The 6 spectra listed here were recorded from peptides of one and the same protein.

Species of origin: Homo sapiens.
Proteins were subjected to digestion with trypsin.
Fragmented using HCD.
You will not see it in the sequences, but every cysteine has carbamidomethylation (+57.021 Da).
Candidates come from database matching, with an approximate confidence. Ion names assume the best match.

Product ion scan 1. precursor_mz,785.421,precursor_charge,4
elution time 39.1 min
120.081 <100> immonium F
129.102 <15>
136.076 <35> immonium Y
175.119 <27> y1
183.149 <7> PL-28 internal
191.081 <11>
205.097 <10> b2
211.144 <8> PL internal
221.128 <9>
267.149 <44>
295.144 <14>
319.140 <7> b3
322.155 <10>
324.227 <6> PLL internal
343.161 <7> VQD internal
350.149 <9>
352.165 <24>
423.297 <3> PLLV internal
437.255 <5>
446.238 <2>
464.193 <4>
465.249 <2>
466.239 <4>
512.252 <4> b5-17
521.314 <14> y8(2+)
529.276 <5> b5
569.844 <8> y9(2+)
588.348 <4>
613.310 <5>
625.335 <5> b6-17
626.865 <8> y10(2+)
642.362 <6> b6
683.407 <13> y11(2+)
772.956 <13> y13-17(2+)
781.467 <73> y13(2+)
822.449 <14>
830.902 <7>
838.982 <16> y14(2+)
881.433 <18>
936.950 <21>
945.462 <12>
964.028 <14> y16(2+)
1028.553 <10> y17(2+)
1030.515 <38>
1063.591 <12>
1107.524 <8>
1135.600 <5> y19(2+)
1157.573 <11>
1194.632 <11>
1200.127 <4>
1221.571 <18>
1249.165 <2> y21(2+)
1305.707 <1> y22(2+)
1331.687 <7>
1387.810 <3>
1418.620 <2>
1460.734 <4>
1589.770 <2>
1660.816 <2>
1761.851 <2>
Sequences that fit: {"FGNPLLVQDVESYDPVLNPVLNREVRR": "99%"}

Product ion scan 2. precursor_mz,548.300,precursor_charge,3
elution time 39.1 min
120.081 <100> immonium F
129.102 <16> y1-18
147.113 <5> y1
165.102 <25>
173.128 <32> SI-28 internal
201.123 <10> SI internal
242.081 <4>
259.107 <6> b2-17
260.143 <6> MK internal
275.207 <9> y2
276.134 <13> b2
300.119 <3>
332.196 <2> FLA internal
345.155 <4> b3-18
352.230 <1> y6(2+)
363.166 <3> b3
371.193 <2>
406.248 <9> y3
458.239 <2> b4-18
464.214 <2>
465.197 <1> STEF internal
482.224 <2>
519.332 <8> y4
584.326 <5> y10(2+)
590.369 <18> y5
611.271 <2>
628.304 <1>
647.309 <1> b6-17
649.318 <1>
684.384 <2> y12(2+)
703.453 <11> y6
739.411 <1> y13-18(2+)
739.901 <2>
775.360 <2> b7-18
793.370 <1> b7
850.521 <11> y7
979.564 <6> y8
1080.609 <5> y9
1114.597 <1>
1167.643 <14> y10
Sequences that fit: {"FQSISTEFLALMKK": "99%"}

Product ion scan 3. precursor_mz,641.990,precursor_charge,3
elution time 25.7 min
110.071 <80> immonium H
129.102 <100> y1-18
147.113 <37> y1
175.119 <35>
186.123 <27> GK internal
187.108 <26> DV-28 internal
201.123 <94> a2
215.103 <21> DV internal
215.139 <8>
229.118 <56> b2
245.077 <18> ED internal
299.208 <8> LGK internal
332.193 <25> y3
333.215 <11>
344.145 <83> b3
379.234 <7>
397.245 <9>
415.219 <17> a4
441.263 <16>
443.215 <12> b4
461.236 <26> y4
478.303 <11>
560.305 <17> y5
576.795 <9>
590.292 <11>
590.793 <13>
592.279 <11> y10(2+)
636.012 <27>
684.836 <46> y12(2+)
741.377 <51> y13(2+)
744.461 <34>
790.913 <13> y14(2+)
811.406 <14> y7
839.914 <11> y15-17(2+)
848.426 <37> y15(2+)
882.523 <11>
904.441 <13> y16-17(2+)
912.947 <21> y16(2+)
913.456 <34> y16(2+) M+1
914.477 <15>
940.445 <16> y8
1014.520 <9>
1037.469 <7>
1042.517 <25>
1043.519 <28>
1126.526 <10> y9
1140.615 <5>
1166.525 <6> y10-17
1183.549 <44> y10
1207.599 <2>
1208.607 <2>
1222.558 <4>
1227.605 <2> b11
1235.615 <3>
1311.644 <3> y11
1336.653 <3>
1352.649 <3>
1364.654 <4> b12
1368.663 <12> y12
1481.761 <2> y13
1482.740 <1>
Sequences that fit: {"VEDVLGKGWENHVEGQK": "99%"}

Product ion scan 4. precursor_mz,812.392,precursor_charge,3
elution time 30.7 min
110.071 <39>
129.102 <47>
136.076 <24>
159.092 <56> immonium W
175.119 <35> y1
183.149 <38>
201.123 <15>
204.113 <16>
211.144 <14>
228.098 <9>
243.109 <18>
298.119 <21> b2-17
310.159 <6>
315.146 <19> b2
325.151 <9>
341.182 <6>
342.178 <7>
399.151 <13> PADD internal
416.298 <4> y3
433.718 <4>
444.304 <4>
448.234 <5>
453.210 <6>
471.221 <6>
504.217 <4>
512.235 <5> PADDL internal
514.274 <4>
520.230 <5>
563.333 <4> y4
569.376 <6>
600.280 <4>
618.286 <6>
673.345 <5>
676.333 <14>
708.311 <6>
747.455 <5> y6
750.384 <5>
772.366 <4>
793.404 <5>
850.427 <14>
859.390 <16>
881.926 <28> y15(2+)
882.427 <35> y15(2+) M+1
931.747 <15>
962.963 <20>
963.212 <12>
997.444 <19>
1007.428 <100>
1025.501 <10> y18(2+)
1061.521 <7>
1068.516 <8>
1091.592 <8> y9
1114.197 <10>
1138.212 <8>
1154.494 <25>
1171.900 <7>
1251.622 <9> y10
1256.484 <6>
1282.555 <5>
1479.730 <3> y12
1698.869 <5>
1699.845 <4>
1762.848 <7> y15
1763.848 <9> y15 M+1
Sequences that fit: {"WQASSLPADDLCTENAIM(ox)LKR": "99%"}

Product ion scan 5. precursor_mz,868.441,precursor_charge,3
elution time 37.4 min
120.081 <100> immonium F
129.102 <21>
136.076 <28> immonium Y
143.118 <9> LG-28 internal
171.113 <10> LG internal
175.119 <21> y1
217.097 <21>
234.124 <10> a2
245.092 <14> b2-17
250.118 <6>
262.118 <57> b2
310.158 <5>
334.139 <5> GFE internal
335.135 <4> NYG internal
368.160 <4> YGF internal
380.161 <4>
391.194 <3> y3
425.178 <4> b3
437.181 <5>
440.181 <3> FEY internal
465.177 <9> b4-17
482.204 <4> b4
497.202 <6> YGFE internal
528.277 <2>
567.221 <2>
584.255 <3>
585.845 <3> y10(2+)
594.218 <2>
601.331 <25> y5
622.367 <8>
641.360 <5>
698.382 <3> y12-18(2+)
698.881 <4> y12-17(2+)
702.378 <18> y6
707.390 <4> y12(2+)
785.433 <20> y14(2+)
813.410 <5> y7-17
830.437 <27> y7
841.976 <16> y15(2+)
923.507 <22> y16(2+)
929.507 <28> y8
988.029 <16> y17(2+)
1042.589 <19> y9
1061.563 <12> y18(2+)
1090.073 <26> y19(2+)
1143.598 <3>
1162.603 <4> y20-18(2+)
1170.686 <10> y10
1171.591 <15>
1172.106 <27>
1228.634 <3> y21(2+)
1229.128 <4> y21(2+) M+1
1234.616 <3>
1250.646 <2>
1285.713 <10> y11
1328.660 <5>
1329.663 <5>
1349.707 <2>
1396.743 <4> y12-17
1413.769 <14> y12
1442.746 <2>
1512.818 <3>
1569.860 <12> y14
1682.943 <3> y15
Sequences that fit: {"FNYGFEYLGVQDKLVQTPLTDR": "99%"}

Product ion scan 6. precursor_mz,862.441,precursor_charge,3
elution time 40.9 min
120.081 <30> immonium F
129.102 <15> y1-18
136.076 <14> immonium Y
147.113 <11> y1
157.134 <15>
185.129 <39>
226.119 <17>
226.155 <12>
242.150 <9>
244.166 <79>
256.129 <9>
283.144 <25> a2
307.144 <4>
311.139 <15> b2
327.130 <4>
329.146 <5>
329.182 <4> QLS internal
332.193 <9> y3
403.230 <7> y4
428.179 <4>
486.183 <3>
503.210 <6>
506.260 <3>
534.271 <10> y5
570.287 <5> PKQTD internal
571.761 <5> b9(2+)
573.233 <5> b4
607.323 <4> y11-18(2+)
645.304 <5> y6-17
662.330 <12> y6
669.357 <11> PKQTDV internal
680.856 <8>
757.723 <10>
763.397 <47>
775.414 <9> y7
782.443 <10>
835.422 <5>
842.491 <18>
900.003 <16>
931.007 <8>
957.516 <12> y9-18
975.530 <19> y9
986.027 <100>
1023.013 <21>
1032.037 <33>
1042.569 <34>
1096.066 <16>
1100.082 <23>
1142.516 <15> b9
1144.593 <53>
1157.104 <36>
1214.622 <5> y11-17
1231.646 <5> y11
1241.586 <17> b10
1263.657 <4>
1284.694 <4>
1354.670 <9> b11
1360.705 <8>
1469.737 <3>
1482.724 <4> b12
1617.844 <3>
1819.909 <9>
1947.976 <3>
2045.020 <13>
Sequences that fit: {"FYFDPKQTDVLQQLSIQMANAK": "99%"}

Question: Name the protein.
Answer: Cytoplasmic dynein 1 heavy chain 1 (DYNC1H1, Q14204).